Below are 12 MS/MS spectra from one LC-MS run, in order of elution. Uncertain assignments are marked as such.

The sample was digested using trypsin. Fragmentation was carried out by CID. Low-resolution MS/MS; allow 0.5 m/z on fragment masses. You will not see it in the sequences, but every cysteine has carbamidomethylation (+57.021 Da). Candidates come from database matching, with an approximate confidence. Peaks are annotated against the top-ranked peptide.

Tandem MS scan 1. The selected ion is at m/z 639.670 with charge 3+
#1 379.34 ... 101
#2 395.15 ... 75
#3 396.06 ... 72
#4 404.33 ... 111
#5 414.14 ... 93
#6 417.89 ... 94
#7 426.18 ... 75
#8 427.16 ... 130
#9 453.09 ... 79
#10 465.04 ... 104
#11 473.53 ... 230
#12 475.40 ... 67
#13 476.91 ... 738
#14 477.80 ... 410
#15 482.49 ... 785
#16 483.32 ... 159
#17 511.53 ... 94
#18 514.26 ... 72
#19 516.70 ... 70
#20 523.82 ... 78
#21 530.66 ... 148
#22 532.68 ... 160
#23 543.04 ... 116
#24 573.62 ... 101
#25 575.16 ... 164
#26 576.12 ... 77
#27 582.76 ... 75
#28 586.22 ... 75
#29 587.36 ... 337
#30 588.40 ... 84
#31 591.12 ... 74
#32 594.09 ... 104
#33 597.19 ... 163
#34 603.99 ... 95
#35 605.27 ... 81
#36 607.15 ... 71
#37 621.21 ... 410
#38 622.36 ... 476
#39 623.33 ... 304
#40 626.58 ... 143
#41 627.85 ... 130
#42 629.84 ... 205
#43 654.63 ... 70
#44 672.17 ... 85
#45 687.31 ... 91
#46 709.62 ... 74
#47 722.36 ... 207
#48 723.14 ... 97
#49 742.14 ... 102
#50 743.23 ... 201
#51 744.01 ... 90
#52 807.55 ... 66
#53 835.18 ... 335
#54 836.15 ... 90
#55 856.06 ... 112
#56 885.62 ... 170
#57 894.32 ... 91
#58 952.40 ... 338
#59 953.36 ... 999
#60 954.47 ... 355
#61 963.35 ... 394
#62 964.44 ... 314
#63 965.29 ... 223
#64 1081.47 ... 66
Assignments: 476.91: y9^2; 482.49: b9^2; 530.66: b10^2; 543.04: y5; 575.16: b6-18; 587.36: b11^2; 672.17: y6; 687.31: b13^2; 743.23: y7; 835.18: b16^2 or b8; 885.62: b17^2 or y17-18^2; 894.32: y17^2; 953.36: y9; 954.47: y9+i; 963.35: b9; 1081.47: y10
Ranked matches:
1. KGQHAAEIQPLAQ(deam)SHATK via the M+1 peak | 50%

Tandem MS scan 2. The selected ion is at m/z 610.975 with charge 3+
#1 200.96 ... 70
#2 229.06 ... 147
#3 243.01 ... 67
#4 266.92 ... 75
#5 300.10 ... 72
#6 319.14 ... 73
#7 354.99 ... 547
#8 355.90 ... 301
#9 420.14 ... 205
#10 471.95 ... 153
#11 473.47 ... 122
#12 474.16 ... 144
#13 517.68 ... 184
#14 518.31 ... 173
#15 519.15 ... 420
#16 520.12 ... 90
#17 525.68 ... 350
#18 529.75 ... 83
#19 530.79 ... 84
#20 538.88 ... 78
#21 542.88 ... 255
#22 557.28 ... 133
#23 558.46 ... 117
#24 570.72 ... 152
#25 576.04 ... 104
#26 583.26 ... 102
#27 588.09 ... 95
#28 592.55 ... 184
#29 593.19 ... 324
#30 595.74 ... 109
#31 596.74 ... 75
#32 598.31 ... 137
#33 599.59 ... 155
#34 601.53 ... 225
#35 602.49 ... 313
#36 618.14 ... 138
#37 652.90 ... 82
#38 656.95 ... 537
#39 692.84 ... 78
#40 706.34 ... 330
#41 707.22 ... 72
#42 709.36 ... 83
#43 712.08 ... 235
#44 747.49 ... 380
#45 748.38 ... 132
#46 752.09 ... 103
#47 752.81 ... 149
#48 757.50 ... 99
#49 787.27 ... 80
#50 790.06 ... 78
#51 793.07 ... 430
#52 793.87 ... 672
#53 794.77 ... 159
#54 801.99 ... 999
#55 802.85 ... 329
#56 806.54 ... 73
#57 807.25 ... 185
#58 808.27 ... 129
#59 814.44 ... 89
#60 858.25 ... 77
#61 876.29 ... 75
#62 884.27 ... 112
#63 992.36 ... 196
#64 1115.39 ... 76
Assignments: 200.96: a2; 229.06: b2; 300.10: a3; 319.14: y3; 420.14: y4; 474.16: y9^2; 519.15: y5; 520.12: y5+i; 538.88: y10^2; 542.88: b10^2; 583.26: b5; 598.31: b11-18^2; 618.14: y6; 656.95: b12^2; 706.34: b13^2; 747.49: y7; 748.38: y7+i; 752.81: y14^2; 801.99: y15^2; 814.44: b15^2; 876.29: y8; 884.27: b8; 1115.39: y11-18
Ranked matches:
1. VEVVRDGEAEEVVTN(deam)GK | 95%

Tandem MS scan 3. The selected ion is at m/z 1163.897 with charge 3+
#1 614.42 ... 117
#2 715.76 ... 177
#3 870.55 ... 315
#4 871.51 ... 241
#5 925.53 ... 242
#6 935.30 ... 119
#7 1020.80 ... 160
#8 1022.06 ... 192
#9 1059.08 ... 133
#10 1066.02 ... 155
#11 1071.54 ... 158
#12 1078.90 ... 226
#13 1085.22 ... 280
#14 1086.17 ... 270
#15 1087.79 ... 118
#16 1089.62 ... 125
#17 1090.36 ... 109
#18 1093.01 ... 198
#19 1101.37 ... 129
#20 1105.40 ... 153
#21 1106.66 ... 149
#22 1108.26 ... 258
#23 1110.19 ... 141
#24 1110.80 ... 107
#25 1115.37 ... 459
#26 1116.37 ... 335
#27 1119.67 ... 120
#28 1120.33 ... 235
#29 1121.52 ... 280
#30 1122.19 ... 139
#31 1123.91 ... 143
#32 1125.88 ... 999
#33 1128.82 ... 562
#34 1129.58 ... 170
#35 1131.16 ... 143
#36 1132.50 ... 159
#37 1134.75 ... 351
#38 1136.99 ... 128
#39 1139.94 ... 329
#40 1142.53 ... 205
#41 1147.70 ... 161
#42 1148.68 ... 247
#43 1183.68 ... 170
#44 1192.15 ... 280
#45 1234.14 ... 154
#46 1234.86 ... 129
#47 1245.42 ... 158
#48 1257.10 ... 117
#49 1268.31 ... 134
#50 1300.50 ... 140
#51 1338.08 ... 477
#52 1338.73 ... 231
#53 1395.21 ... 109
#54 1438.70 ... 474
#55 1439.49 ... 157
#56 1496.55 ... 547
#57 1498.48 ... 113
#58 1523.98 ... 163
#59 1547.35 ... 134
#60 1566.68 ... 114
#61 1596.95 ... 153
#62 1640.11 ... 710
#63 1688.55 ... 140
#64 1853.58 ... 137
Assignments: 925.53: y9; 935.30: y18^2; 1085.22: y21^2; 1105.40: b10; 1122.19: b21-18^2; 1125.88: y32^3; 1128.82: y22^2; 1131.16: b21^2; 1183.68: y23-18^2; 1257.10: y24^2; 1338.08: y25^2; 1395.21: y26^2; 1438.70: y27^2; 1496.55: y28^2; 1640.11: y31^2; 1688.55: y32^2
Ranked matches:
1. IPSTVDSNYQQSSVNQPVNAMSSQ(deam)AANARPTPK via the M+1 peak | 45%
2. IPSTVDSN(deam)YQQSSVNQPVNAMSSQAANARPTPK via the M+1 peak | 15%
3. IPSTVDSNYQQSSVNQPVN(deam)AMSSQ(deam)AANARPTPK | 5%

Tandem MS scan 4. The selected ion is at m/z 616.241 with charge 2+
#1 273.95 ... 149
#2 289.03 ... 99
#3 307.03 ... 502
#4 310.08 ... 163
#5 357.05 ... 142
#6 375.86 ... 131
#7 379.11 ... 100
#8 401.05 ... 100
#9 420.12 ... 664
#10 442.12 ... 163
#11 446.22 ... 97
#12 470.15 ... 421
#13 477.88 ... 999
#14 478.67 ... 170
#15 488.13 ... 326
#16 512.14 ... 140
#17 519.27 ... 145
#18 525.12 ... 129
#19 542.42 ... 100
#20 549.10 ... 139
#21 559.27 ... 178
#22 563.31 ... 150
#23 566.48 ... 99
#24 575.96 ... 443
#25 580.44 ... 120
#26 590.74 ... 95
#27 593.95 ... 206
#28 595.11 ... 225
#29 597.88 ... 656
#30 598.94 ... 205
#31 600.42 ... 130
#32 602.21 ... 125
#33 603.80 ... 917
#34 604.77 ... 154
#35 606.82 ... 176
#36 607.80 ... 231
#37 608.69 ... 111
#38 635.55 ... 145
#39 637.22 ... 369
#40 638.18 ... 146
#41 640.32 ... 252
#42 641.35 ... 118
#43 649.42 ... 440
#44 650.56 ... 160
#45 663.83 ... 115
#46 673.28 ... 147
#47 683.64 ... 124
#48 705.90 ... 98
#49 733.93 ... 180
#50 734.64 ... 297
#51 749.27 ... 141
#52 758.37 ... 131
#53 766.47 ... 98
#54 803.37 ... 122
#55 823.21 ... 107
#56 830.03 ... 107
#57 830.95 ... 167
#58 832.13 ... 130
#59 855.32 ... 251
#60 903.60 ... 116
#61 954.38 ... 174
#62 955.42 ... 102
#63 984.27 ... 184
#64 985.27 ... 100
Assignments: none
Ranked matches: no reliable match

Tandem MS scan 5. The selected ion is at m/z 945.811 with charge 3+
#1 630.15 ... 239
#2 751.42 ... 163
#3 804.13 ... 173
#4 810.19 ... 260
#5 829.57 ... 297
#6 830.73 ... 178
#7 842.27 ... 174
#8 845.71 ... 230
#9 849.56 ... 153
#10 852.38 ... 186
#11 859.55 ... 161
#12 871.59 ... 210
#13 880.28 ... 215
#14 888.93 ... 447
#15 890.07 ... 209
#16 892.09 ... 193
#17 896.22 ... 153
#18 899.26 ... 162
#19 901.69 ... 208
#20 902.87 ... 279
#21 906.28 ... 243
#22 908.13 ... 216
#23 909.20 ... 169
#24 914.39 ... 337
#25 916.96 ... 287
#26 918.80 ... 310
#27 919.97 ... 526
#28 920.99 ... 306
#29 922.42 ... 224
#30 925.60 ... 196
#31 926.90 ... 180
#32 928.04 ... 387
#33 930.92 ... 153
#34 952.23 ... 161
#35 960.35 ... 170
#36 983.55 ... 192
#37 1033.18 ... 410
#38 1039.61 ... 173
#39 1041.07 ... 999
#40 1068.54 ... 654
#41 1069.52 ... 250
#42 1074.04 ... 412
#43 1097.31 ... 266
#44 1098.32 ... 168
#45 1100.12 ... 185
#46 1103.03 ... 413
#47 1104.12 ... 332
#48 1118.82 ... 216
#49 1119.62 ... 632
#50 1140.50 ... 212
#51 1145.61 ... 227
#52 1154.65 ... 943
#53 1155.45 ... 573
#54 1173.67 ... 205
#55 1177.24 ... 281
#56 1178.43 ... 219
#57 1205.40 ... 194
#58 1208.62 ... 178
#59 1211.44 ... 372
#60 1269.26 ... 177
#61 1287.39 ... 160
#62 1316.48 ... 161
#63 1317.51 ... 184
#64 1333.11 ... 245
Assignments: 630.15: y5; 842.27: y7; 852.38: y14^2; 888.93: y23^3; 1033.18: y17^2; 1068.54: y18^2; 1103.03: b20^2; 1154.65: y20^2; 1211.44: y21^2; 1316.48: y11
Ranked matches:
1. AVENLATAFTILHHPEFTPDQPTER via the M+1 peak | 90%

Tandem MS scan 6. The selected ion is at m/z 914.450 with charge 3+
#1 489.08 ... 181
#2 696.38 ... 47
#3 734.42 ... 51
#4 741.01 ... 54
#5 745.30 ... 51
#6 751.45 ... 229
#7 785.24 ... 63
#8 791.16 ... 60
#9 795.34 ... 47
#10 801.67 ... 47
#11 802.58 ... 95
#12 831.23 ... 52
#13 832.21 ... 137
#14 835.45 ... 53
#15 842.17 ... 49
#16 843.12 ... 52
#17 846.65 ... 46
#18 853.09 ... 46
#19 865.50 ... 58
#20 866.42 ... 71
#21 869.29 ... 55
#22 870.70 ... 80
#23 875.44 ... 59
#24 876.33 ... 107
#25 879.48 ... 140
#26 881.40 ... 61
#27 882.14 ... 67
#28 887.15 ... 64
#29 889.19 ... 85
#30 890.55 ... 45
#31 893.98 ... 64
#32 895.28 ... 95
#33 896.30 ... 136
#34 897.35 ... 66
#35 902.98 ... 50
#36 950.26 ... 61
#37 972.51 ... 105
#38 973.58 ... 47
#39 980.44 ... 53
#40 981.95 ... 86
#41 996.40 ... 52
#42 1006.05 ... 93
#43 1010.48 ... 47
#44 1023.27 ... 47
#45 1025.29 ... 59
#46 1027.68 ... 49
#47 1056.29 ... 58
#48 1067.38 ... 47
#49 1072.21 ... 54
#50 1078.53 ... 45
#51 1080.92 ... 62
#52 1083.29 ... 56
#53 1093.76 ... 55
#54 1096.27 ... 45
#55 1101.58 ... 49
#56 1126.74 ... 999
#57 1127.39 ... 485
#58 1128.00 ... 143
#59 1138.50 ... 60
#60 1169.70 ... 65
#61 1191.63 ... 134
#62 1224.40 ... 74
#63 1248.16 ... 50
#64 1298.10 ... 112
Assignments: 489.08: b4; 869.29: b8; 879.48: y8; 882.14: b16^2; 972.51: y18^2; 981.95: b18^2; 1126.74: y21^2; 1248.16: b23^2; 1298.10: b24^2
Ranked matches:
1. DPFEPPDAPDKPIVEDVTSNSMLVK via the M+1 peak | 80%

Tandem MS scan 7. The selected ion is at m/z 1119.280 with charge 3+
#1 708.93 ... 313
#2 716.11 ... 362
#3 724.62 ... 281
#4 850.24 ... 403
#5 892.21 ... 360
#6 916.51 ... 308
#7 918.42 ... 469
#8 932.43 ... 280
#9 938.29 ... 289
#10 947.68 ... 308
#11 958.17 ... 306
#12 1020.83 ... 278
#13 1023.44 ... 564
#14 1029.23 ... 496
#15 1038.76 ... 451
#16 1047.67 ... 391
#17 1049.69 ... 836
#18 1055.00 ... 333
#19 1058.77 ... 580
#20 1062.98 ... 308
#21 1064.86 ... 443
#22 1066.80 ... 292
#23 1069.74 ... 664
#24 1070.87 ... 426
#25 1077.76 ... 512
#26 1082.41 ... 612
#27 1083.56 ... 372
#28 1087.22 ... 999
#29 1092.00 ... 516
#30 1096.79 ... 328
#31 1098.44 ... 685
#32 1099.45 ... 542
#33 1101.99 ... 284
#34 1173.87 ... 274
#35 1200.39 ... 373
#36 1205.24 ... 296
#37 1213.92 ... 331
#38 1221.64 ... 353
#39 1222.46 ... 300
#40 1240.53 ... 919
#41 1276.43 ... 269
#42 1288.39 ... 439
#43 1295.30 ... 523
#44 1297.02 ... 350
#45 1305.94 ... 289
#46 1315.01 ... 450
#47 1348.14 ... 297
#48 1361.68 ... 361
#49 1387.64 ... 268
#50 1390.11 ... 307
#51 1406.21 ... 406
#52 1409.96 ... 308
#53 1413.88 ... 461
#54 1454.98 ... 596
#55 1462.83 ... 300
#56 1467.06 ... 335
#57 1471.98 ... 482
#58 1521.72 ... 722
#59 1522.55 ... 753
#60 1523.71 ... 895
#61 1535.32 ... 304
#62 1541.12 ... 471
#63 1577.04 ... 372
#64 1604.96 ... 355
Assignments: none
Ranked matches: unidentified

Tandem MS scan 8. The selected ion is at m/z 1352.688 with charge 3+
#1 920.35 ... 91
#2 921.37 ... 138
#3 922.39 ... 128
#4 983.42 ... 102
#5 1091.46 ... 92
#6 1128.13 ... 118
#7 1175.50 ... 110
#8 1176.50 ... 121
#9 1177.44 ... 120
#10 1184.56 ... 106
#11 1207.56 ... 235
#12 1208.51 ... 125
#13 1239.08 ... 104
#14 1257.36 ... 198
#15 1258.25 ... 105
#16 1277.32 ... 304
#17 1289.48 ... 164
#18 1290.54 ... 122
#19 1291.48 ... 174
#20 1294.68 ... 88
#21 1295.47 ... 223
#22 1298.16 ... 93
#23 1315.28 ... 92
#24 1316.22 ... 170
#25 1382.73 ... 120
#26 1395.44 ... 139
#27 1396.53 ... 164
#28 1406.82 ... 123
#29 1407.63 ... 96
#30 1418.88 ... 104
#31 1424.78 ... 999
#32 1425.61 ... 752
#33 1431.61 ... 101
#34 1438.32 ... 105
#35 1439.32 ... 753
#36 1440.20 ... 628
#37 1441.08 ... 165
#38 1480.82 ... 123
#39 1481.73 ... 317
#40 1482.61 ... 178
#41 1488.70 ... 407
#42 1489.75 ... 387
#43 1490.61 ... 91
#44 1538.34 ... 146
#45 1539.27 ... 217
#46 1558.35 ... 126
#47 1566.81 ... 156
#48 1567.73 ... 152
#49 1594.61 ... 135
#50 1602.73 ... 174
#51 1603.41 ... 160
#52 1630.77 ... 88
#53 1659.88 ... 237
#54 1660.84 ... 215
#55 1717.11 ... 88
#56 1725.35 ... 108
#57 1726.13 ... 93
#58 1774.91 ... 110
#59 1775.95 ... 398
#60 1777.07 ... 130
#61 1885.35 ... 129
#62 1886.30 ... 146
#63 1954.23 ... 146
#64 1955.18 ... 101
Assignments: 983.42: y16^2; 1207.56: b11; 1208.51: b11+i; 1277.32: y34^3; 1316.22: b25^2; 1424.78: y25^2; 1481.73: y26^2; 1488.70: b14; 1489.75: b14+i; 1602.73: b30^2 or y28^2; 1630.77: y29^2; 1659.88: b31^2
Ranked matches:
1. IIPTLEEGLQLPSPTATSQ(deam)LPLKSDAVECLN(deam)YQHYK | 40%
2. IIPTLEEGLQ(deam)LPSPTATSQLPLKSDAVECLN(deam)YQHYK | 15%
3. IIPTLEEGLQLPSPTATSQ(deam)LPLKSDAVECLNYQ(deam)HYK | 10%
4. IIPTLEEGLQ(deam)LPSPTATSQLPLKSDAVECLNYQ(deam)HYK | 5%

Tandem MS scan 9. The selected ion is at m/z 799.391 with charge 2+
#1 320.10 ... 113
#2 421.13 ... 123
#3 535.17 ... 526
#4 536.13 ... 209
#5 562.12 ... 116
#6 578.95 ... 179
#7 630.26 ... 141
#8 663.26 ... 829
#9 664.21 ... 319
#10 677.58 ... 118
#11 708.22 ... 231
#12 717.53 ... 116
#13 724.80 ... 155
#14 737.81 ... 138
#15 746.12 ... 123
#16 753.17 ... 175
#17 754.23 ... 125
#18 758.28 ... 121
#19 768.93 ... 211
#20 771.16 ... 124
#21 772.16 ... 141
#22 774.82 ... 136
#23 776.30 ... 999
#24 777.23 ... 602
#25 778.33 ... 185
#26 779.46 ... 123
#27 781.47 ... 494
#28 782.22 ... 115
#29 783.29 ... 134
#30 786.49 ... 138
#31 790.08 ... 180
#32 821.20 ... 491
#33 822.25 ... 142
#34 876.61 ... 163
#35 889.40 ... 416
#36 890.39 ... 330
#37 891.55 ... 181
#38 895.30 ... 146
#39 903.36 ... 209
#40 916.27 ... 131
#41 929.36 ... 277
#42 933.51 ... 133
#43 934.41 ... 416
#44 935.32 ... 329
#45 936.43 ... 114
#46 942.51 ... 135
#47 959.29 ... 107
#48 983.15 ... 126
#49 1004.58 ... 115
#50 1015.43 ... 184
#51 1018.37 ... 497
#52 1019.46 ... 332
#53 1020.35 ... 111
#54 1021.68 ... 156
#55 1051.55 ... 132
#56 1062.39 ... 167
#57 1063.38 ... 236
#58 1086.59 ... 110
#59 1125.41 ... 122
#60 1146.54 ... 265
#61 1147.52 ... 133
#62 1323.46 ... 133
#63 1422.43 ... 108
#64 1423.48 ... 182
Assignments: 320.10: b3; 421.13: y3; 535.17: y4; 536.13: y4+i; 562.12: b5-17; 663.26: y5; 664.21: y5+i; 708.22: b6; 776.30: y6; 777.23: y6+i; 821.20: b7; 822.25: b7+i; 889.40: y7; 916.27: b8-18; 934.41: b8; 1018.37: y8; 1019.46: y8+i; 1062.39: b9; 1146.54: y9; 1147.52: y9+i; 1323.46: b11; 1422.43: b12
Ranked matches:
1. FGDMQEIIQNFVR via the M+1 peak | 90%

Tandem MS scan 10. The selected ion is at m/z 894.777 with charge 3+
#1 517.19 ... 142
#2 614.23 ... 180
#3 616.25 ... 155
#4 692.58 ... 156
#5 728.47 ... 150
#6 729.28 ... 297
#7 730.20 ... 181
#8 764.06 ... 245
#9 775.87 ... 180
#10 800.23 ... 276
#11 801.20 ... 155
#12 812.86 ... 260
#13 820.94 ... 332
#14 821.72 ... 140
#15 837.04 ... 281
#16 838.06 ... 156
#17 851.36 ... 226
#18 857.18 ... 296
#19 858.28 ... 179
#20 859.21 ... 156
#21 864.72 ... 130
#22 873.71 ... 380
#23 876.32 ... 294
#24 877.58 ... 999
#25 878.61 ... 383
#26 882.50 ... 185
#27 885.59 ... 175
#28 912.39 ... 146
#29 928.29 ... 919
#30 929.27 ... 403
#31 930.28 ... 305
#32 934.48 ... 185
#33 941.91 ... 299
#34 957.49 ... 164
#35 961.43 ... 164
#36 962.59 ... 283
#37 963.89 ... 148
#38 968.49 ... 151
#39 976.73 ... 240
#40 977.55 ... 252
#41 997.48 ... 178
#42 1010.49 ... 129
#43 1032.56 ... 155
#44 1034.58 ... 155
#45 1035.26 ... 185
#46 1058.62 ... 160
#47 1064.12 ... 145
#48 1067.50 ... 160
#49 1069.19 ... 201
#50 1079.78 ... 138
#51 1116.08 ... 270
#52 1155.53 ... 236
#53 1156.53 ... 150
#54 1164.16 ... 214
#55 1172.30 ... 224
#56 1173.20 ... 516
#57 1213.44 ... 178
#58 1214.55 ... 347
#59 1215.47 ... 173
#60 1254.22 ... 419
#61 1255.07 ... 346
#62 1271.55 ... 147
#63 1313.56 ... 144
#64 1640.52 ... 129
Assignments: 614.23: y4; 728.47: b13^2; 729.28: y5; 730.20: y5+i; 764.06: b14^2; 800.23: y6; 801.20: y6+i; 820.94: b15^2; 877.58: b16^2; 928.29: y7; 929.27: y7+i; 941.91: b17^2; 963.89: y16^2; 1034.58: b19^2; 1116.08: b20^2; 1155.53: y9; 1156.53: y9+i; 1254.22: b22^2; 1271.55: b11; 1640.52: b15
Ranked matches:
1. LLNN(deam)GDKWEAEIAANIQADYLYR via the M+1 peak | 40%
2. LLNN(deam)GDKWEAEIAANIQ(deam)ADYLYR | 25%
3. LLN(deam)NGDKWEAEIAANIQADYLYR via the M+1 peak | 10%
4. LLN(deam)NGDKWEAEIAANIQ(deam)ADYLYR | 5%

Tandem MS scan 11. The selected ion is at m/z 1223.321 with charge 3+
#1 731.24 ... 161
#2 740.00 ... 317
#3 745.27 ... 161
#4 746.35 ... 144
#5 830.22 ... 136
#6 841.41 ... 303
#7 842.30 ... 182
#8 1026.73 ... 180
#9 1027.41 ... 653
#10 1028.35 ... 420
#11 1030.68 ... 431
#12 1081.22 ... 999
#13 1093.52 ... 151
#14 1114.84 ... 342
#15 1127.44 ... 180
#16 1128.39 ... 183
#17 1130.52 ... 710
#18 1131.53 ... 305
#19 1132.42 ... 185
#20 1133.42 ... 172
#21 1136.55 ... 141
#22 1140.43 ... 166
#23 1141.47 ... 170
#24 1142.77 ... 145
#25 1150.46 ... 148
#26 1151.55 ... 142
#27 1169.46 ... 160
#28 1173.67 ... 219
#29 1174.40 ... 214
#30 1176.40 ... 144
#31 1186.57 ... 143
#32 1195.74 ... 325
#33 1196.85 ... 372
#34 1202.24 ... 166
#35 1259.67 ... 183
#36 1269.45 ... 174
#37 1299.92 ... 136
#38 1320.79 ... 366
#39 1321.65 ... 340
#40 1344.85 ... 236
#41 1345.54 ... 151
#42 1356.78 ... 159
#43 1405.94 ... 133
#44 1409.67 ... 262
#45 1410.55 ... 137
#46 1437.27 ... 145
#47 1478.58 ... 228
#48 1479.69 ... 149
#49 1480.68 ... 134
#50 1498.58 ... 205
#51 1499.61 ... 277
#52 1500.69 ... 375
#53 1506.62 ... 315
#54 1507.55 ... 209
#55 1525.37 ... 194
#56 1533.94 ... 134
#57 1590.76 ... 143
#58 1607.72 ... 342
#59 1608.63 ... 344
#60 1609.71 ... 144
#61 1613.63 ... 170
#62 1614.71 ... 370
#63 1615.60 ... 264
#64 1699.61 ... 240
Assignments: 740.00: y12^2; 841.41: y7; 842.30: y7+i; 1027.41: y8; 1028.35: y8+i; 1030.68: y17^2 or b18^2; 1081.22: y18^2; 1140.43: y9; 1195.74: y20^2; 1259.67: y21^2; 1320.79: b23^2; 1344.85: y23^2; 1478.58: y12 or a13; 1506.62: b13; 1507.55: b13+i; 1533.94: y26^2; 1607.72: y13 or b14
Ranked matches:
1. LQVFLNTYGIQTQTPQQVEPIQIWPQQELVK via the M+1 peak | 60%
2. LQVFLN(deam)TYGIQTQTPQQVEPIQIWPQQELVK | 15%
3. LQ(deam)VFLNTYGIQTQTPQQVEPIQIWPQQELVK | 10%

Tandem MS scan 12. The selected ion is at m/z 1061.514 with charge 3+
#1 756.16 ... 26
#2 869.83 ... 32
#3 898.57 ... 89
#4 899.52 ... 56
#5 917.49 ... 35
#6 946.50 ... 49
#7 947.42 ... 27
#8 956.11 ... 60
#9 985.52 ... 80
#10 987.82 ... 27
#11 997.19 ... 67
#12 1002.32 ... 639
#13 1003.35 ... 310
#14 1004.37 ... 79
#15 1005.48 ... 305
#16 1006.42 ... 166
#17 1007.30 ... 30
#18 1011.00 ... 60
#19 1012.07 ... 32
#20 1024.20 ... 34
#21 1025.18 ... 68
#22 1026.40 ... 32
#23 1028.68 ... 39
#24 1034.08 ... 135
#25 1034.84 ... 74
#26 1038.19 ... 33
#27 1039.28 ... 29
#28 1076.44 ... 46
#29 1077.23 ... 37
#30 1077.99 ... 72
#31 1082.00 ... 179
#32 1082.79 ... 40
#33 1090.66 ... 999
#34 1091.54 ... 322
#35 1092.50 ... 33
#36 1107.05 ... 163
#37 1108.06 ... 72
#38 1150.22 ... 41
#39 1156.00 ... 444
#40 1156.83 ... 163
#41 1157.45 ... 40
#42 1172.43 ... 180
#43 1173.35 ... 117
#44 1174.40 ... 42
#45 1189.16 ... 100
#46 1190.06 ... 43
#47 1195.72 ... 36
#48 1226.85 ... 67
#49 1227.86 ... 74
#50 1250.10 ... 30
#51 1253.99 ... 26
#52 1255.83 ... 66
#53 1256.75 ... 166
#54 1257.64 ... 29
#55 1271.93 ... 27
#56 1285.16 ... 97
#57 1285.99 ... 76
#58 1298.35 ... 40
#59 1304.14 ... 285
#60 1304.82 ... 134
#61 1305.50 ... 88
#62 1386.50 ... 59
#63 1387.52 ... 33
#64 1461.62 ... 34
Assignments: 898.57: b16^2; 1002.32: y9; 1003.35: y9+i; 1005.48: b18^2; 1034.08: b19^2; 1082.00: b20-17^2 or b20-18^2; 1090.66: b20^2; 1172.43: y11; 1173.35: y11+i; 1285.16: y24-18^2; 1386.50: y13; 1387.52: y13+i
Ranked matches:
1. TPIPWLSSGEHVDYNVDVGIPLDGETEEL via the M+1 peak | 65%